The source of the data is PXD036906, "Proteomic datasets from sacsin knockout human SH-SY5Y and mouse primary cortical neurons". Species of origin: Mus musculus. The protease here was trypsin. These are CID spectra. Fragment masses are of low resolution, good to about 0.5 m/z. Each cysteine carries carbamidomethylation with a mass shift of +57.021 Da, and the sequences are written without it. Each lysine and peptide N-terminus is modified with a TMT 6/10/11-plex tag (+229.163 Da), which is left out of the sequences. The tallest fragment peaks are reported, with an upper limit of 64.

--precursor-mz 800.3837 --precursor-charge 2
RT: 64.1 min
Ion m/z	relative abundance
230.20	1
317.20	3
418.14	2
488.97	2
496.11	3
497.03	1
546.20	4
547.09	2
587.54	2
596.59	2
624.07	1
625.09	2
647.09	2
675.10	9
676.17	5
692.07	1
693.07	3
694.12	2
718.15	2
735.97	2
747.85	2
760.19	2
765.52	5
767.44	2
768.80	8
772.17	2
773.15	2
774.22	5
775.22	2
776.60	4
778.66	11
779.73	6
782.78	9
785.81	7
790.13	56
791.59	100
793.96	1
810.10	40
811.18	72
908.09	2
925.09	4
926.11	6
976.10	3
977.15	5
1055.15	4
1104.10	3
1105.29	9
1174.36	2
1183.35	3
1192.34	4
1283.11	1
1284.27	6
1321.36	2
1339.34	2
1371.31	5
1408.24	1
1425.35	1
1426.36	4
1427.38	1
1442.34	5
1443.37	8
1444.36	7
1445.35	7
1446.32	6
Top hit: STQEDWQSFSR
Confidence: firm, 99%
Lower-ranked matches: nothing close
Modified residues: only the fixed ones
Chemical formula: C66[13C]4H103N18[15N]O24
Mass error: +0.0 ppm
Bonds covered: 7 of 10
Protein match: Rho guanine nucleotide exchange factor 12 (Arhgef12, Q8R4H2)
Residues: 1273-1283
Species: Mus musculus
Neutral mass: 1598.753 Da
Stretches of unproven order: S8-R11
Annotation: 791.59 [prec-H2O++] | 790.13 [b5] | 810.10 [y6] | 675.10 [b4] | 925.09 [y7] | 546.20 [b3] | 496.11 [y4] | 976.10 [b6] | 317.20 [b1] | 1174.36 [b8-NH3] | 418.14 [b2] | 773.15 [b5-NH3] | 772.17 [b5-H2O] | 1321.36 [b9-NH3] | 547.09 [b3 iso1]